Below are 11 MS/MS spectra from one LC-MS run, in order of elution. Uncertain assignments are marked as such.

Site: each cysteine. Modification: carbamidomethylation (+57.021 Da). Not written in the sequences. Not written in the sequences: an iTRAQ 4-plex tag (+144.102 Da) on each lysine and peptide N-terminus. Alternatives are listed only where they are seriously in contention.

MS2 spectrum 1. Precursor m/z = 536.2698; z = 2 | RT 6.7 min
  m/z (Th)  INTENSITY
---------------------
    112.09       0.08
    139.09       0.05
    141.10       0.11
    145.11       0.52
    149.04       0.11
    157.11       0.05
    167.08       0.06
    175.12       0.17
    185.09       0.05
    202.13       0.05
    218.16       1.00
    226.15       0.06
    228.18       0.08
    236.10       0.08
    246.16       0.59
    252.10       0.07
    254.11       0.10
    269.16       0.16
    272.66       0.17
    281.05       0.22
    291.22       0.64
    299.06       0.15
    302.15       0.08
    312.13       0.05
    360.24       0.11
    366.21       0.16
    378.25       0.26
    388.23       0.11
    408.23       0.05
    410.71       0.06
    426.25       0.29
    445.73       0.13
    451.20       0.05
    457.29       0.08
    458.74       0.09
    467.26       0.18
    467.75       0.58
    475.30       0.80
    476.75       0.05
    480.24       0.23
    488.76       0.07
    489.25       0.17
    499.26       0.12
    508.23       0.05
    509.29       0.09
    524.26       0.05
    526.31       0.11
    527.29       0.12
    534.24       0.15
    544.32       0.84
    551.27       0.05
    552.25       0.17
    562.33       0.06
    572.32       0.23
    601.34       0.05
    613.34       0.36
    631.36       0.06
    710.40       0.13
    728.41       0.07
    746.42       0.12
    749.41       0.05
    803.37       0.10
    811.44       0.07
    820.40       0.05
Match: TPSS[+79.9663]PSK [likely, 70%]; TPS[+79.9663]SPSK [long shot, 20%]; T[+79.9663]PSSPSK [long shot, 5%]
Localization is not certain.
From protein: Transforming acidic coiled-coil-containing protein 2 (TACC2, O95359) | Measured neutral mass: 1070.525 Da
Fragment annotation for the first candidate:
y1+	291.22
y2+	378.25
y3+	475.30
b1+	246.16
y2-H2O+	360.24
y3-H2O+	457.29
y4-H3PO4+	544.32
y4-H3PO4++	272.66
y5-H3PO4+	631.36
y6-H3PO4+	728.41
b4-H3PO4+	499.26
a1+	218.16
int(PS-H2O)	167.08
int(PS)	185.09
tag ion	145.11

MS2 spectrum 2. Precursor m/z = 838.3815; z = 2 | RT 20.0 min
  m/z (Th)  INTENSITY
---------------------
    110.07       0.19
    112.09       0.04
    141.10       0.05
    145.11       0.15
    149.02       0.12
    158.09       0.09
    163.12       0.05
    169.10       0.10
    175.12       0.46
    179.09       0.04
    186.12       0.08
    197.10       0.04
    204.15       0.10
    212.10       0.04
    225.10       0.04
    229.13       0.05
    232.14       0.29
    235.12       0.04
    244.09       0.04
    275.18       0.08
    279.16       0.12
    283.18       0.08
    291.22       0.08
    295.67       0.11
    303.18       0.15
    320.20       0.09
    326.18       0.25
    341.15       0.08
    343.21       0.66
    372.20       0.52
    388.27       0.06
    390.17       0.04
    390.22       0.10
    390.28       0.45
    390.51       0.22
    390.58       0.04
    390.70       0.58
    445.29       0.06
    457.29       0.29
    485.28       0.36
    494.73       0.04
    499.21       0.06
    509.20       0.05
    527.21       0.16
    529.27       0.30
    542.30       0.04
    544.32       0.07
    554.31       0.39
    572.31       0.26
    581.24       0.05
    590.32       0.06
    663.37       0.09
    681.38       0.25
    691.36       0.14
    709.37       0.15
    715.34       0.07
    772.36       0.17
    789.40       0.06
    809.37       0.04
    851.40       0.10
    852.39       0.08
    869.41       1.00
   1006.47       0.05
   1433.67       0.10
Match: SASLS[+79.9663]HPGGEGEPAR [toss-up, 60%]; SAS[+79.9663]LSHPGGEGEPAR [long shot, 35%]
Localization is not certain.
From protein: Protein Shroom1 (SHROOM1, Q2M3G4) | Measured neutral mass: 1674.748 Da
Fragment annotation for the first candidate:
y1+	175.12
y3+	343.21
y5+	529.27
y7+	715.34
y8+	772.36
y9+	869.41
y10+	1006.47
b1+	232.14
b2+	303.18
y1-NH3+	158.09
y2-NH3+	229.13
y3-NH3+	326.18
y9-H2O+	851.40
y9-NH3+	852.39
y10-H2O++	494.73
b3-H2O+	372.20
b4-H2O+	485.28
b5-H3PO4+	572.31
b6-H3PO4+	709.37
a1+	204.15
a2+	275.18
prec-H3PO4++	789.40
int(PA-CO)	141.10
int(PA)	169.10
int(PGG)	212.10
int(HP)	235.12
int(GGE)	244.09
int(PGGE)	341.15
int(PGGEGE)	527.21
H immonium	110.07
R-NH3 immonium	112.09
tag ion	145.11

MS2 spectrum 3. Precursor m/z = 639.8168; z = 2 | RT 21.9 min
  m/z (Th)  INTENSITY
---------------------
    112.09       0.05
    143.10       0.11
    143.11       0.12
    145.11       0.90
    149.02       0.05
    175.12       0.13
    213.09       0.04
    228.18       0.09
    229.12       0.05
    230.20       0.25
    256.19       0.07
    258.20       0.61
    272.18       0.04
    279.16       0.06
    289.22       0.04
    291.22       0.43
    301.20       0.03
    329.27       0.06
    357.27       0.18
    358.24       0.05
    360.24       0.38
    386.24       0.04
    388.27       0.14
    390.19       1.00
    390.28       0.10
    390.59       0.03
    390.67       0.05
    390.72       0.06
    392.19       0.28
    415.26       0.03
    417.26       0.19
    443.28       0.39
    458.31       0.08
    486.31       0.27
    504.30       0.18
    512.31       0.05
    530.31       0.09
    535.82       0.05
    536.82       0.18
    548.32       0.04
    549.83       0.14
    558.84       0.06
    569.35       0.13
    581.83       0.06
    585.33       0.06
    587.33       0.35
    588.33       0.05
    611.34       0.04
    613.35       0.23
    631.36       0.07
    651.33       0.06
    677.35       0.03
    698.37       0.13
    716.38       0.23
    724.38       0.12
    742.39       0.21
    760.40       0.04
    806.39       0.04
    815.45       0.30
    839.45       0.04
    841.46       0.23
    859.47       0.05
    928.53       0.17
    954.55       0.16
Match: IVEM[+15.9949]STS[+79.9663]K [very likely, 85%]; IVEM[+15.9949]S[+79.9663]TSK [long shot, 5%]
Localization is not certain.
Modified residues: oxidation on M4 and phosphorylation on S7 | Monoisotopic mass: 1277.6182 Da | Precursor mass error: +0.7 ppm | Measured neutral mass: 1277.619 Da
Fragment annotation for the first candidate:
y1+	291.22
b1+	258.20
b2+	357.27
b3+	486.31
y2-H3PO4+	360.24
y4-H3PO4+	548.32
a1+	230.20
a2+	329.27
a3+	458.31
tag ion	145.11

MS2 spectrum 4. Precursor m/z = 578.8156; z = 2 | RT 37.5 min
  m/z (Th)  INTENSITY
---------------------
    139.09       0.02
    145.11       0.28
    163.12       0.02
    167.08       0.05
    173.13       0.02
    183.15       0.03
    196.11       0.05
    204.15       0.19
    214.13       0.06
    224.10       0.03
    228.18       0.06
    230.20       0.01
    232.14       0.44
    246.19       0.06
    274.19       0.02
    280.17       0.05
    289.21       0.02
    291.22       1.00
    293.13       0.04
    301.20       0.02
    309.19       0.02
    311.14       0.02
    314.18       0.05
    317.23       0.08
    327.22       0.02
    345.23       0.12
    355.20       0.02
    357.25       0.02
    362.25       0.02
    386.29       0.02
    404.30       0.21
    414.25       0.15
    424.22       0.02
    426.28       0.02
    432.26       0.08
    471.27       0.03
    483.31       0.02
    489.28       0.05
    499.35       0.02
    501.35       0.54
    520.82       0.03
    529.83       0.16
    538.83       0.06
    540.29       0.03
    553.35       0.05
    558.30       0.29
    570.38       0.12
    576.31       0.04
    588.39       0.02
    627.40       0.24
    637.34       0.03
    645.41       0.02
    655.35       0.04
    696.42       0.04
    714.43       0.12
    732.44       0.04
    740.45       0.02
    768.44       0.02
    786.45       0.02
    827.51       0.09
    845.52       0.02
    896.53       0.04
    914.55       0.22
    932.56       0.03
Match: SLSGS[+79.9663]PLK [near certain, 98%]
Modified residues: phosphorylation on S5 | Monoisotopic mass: 1155.6144 Da | Precursor mass error: +1.9 ppm | From protein: Tyrosine-protein kinase BAZ1B (BAZ1B, Q9UIG0) | Measured neutral mass: 1155.617 Da
Fragment annotation:
y1+	291.22
y2+	404.30
y3+	501.35
b1+	232.14
b2+	345.23
b3+	432.26
b4+	489.28
y1-NH3+	274.19
y2-H2O+	386.29
y4-H3PO4+	570.38
y5-H3PO4+	627.40
y6-H3PO4+	714.43
y7-H3PO4+	827.51
b2-H2O+	327.22
b3-H2O+	414.25
b4-H2O+	471.27
b5-H3PO4+	558.30
b6-H3PO4+	655.35
b7-H3PO4+	768.44
a1+	204.15
a2+	317.23
prec-H3PO4++	529.83
tag ion	145.11

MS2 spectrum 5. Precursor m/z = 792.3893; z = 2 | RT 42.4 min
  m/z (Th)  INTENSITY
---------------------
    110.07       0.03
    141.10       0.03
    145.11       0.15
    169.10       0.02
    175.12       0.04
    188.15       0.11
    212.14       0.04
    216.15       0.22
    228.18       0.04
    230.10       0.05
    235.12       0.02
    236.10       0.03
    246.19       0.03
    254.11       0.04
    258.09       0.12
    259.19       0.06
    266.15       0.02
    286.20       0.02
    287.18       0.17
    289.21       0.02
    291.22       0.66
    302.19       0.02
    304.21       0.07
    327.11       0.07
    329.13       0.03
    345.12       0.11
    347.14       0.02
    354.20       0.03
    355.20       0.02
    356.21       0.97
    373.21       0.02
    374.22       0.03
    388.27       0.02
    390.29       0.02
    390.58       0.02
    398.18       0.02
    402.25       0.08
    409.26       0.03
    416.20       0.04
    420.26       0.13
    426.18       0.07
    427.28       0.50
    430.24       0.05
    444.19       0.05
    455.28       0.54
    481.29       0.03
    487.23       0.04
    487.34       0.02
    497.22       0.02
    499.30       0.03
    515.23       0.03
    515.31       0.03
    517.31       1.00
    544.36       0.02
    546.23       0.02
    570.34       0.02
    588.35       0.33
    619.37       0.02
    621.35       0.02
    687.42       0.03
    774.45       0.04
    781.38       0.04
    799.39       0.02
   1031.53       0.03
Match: AAS[+79.9663]VPCSVAPEK [near certain, 99%]
Modified residues: phosphorylation on S3 | Monoisotopic mass: 1582.7670 Da | Precursor mass error: -1.9 ppm | From protein: Protein FAM117A (FAM117A, Q9C073) | Measured neutral mass: 1582.764 Da
Fragment annotation:
y1+	291.22
y2+	420.26
y3+	517.31
y4+	588.35
y5+	687.42
y6+	774.45
y8+	1031.53
b1+	216.15
b2+	287.18
y2-H2O+	402.25
y3-H2O+	499.30
y4-H2O+	570.34
b3-H3PO4+	356.21
b4-H3PO4+	455.28
b7-H3PO4+	799.39
a1+	188.15
a2+	259.19
int(AP-CO)	141.10
int(AP)	169.10
int(PC-CO)	230.10
int(PC)	258.09
int(PCS-H2O)	327.11
int(CSV-H2O)	329.13
int(PCS)	345.12
int(CSV)	347.14
int(SVAP)	355.20
int(VPCS)	444.19
int(PCSVA)	515.23

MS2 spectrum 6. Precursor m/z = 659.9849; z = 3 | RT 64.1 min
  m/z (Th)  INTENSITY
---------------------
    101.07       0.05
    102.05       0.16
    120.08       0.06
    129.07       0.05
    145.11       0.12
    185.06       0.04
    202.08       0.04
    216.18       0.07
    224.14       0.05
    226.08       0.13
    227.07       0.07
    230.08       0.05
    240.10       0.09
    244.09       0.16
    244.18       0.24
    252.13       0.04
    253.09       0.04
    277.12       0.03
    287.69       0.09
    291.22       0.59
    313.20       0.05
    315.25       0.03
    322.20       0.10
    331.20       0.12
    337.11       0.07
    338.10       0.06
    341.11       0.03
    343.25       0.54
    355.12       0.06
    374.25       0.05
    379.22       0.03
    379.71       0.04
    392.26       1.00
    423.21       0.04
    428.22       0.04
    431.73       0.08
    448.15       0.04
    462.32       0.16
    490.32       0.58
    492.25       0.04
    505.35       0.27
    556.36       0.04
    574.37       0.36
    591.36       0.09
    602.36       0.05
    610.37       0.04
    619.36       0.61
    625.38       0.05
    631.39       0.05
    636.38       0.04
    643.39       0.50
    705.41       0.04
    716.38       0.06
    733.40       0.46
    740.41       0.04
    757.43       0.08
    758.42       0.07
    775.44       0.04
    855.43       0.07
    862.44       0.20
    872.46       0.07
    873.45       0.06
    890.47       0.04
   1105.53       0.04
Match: VVFENEQDNSS[+79.9663]LTK [very likely, 95%]
Modified residues: phosphorylation on S11 | Monoisotopic mass: 1976.9336 Da | Precursor mass error: -0.4 ppm | From protein: Bridge-like lipid transfer protein family member 1 (BLTP1, Q2LD37) | Measured neutral mass: 1976.933 Da
Fragment annotation:
y1+	291.22
y2+	392.26
y3+	505.35
b1+	244.18
b2+	343.25
b3+	490.32
b4+	619.36
b5+	733.40
b6+	862.44
b8+	1105.53
y2-H2O+	374.25
y4-H3PO4+	574.37
y4-H3PO4++	287.69
y5-H3PO4++	331.20
y6-H3PO4+	775.44
y7-H3PO4+	890.47
b5-NH3+	716.38
a1+	216.18
a2+	315.25
a3+	462.32
a4+	591.36
a5+	705.41
int(NS)	202.08
int(EN-H2O)	226.08
int(DN)	230.08
int(EN)	244.09
int(FE)	277.12
Q immonium	101.07
E immonium	102.05
F immonium	120.08

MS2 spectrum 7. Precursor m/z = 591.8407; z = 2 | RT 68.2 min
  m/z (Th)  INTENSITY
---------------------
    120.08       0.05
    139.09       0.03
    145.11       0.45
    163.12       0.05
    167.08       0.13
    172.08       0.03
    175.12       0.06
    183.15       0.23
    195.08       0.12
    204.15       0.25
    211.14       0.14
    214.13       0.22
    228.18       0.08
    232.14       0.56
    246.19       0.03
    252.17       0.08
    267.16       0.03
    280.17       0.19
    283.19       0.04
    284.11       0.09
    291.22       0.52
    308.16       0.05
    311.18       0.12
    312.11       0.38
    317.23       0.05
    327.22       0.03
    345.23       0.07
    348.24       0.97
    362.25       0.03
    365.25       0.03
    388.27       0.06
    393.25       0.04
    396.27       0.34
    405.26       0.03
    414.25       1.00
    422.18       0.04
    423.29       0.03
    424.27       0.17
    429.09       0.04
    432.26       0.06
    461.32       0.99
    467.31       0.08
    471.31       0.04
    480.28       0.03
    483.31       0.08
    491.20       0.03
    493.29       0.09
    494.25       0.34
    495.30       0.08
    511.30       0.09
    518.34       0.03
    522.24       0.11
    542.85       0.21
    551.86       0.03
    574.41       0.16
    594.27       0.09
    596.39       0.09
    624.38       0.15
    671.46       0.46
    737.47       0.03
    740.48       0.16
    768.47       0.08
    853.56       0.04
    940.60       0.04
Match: SLS[+79.9663]PIIGK [near certain, 99%]
Modified residues: phosphorylation on S3 | Monoisotopic mass: 1181.6665 Da | Precursor mass error: +0.3 ppm | From protein: Band 4.1-like protein 1 (EPB41L1, Q9H4G0) | Measured neutral mass: 1181.667 Da
Fragment annotation:
y1+	291.22
y2+	348.24
y3+	461.32
y4+	574.41
y5+	671.46
b1+	232.14
b2+	345.23
y6-H3PO4+	740.48
y7-H3PO4+	853.56
b2-H2O+	327.22
b3-H3PO4+	414.25
b4-H3PO4+	511.30
b5-H3PO4+	624.38
b6-H3PO4+	737.47
a1+	204.15
a2+	317.23
prec-H3PO4++	542.85
int(PI-CO)	183.15
int(PI)	211.14
tag ion	145.11

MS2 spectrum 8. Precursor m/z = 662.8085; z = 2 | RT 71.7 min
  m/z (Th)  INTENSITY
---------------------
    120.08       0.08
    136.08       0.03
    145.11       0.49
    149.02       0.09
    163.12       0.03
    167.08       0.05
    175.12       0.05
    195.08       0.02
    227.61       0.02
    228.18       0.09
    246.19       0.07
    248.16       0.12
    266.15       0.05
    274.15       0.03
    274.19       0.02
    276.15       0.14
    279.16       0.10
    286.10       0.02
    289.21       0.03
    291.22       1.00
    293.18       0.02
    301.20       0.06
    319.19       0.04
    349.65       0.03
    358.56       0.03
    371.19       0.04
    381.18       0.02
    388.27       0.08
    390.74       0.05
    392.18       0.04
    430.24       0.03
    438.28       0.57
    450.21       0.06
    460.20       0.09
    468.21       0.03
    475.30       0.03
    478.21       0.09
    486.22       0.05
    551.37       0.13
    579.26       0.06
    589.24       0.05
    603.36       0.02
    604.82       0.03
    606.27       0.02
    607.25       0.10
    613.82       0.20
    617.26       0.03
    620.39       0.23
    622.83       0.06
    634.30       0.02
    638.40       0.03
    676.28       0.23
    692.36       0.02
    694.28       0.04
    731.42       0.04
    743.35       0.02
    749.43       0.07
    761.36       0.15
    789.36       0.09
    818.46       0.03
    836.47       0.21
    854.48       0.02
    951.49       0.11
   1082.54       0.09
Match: MDSES[+79.9663]LFK [near certain, 99%]
Modified residues: phosphorylation on S5 | Monoisotopic mass: 1323.6025 Da | Precursor mass error: -0.1 ppm | From protein: Mannose-1-phosphate guanylyltransferase regulatory subunit alpha (GMPPA, Q96IJ6) | Measured neutral mass: 1323.602 Da
Fragment annotation:
y1+	291.22
y2+	438.28
y3+	551.37
b1+	276.15
b3+	478.21
b4+	607.25
y1-NH3+	274.19
y4-H3PO4+	620.39
y5-H3PO4+	749.43
y6-H3PO4+	836.47
y7-H3PO4+	951.49
b3-H2O+	460.20
b4-H2O+	589.24
b5-H3PO4+	676.28
b6-H3PO4+	789.36
a1+	248.16
a3+	450.21
a4+	579.26
prec-H3PO4++	613.82
F immonium	120.08
tag ion	145.11

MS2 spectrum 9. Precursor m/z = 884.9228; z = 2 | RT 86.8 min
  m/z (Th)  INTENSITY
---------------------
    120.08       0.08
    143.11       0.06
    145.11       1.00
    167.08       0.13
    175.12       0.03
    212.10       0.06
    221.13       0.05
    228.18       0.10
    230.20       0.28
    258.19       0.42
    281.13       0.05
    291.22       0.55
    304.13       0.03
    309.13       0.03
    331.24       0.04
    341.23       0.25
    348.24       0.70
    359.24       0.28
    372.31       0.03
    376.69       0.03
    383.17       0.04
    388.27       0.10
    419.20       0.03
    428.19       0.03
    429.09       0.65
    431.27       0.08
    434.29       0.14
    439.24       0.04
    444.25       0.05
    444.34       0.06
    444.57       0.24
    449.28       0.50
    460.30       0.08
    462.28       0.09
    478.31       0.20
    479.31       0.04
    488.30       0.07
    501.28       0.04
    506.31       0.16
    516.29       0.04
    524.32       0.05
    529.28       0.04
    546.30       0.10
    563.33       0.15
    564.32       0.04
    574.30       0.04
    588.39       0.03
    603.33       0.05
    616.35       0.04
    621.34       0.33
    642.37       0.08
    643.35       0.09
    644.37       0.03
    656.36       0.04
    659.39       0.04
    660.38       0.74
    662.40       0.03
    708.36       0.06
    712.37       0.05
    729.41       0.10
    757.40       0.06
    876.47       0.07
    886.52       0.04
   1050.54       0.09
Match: LTFDSSFS[+79.9663]PNTGK [very likely, 95%]
Modified residues: phosphorylation on S8 | Monoisotopic mass: 1767.8324 Da | Precursor mass error: -0.8 ppm | From protein: Non-selective voltage-gated ion channel VDAC1 (VDAC1, P21796) | Measured neutral mass: 1767.831 Da
Fragment annotation:
y1+	291.22
y2+	348.24
y3+	449.28
y4+	563.33
y5+	660.38
b1+	258.19
b2+	359.24
b3+	506.31
b4+	621.34
b5+	708.36
y3-H2O+	431.27
y4-NH3+	546.30
y5-H2O+	642.37
y5-NH3+	643.35
y7-H3PO4+	876.47
y9-H3PO4+	1050.54
b2-H2O+	341.23
b3-H2O+	488.30
b4-H2O+	603.33
a1+	230.20
a3+	478.31
int(PN)	212.10
F immonium	120.08
tag ion	145.11

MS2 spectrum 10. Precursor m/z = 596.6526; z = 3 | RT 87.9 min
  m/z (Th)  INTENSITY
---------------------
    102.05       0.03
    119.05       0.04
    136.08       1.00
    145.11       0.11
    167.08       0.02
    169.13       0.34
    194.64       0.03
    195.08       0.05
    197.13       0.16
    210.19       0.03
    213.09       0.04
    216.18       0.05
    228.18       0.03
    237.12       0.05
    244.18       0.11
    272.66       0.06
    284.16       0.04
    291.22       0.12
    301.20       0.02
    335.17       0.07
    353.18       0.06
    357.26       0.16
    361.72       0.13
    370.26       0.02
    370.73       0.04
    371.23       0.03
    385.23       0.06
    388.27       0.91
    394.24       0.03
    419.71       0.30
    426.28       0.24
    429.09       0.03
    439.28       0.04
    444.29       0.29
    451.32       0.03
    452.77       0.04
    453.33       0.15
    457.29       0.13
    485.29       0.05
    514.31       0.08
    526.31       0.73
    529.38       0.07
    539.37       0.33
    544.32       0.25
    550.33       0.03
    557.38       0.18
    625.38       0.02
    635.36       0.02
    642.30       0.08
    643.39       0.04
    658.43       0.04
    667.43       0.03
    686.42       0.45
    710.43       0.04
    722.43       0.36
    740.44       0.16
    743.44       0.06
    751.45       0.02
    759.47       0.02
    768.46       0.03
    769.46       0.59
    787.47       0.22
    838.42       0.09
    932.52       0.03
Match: VLSLETYPVSS[+79.9663]PK [near certain, 98%]
Modified residues: phosphorylation on S11 | Monoisotopic mass: 1786.9362 Da | Precursor mass error: -0.1 ppm | From protein: Polyamine-transporting ATPase 13A3 (ATP13A3, Q9H7F0) | Measured neutral mass: 1786.936 Da
Fragment annotation:
y1+	291.22
y2+	388.27
y2++	194.64
y4+	642.30
y6+	838.42
y6++	419.71
b1+	244.18
b2+	357.26
b3+	444.29
b4+	557.38
b5+	686.42
b6+	787.47
y2-H2O+	370.26
y3-H3PO4+	457.29
y4-H3PO4+	544.32
y4-H3PO4++	272.66
y5-H3PO4+	643.39
y6-H3PO4+	740.44
y6-H3PO4++	370.73
b3-H2O+	426.28
b4-H2O+	539.37
b6-H2O+	769.46
b7-H2O+	932.52
a1+	216.18
a4+	529.38
a5+	658.43
a6+	759.47
int(PV-CO)	169.13
int(PV)	197.13
int(PVS)	284.16
E immonium	102.05
Y immonium	136.08
tag ion	145.11

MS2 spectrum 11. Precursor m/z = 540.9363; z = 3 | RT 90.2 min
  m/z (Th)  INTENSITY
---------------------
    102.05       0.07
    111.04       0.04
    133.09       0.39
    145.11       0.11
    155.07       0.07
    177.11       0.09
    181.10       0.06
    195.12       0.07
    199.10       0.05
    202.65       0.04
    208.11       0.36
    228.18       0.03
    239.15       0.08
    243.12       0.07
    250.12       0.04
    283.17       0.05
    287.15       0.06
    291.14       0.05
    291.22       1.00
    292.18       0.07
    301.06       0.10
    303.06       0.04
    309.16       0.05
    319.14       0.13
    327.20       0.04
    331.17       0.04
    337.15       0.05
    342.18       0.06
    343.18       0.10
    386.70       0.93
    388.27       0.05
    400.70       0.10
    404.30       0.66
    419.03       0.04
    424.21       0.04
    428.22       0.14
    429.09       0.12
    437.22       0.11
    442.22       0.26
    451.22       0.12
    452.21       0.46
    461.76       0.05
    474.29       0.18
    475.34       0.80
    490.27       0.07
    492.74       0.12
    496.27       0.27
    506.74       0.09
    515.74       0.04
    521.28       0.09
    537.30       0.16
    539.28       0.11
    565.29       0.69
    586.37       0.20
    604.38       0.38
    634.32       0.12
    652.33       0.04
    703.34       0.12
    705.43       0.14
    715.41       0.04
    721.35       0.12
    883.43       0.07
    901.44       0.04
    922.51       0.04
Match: FCLSS[+79.9663]PTEALK [very likely, 95%]
Modified residues: phosphorylation on S5 | Monoisotopic mass: 1619.7874 Da | Precursor mass error: -0.2 ppm | From protein: Putative Polycomb group protein ASXL2 (ASXL2, Q76L83) | Measured neutral mass: 1619.787 Da
Fragment annotation:
y1+	291.22
y2+	404.30
y2++	202.65
y3+	475.34
y4+	604.38
y5+	705.43
b1+	292.18
b2+	452.21
b3+	565.29
b4+	652.33
y4-H2O+	586.37
b4-H2O+	634.32
b5-H3PO4+	721.35
a2+	424.21
a3+	537.30
E immonium	102.05
tag ion	145.11

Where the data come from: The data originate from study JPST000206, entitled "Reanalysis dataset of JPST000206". The sample comes from Homo sapiens. The sample: strain: HCT116; material: cells; extract: IMAC phosphopeptide enrichment; itraq mix: metastatic clone (116, 117) and non-metastatic parent clone (114, 115). The protease used was trypsin. Instrument: LTQ Orbitrap Velos.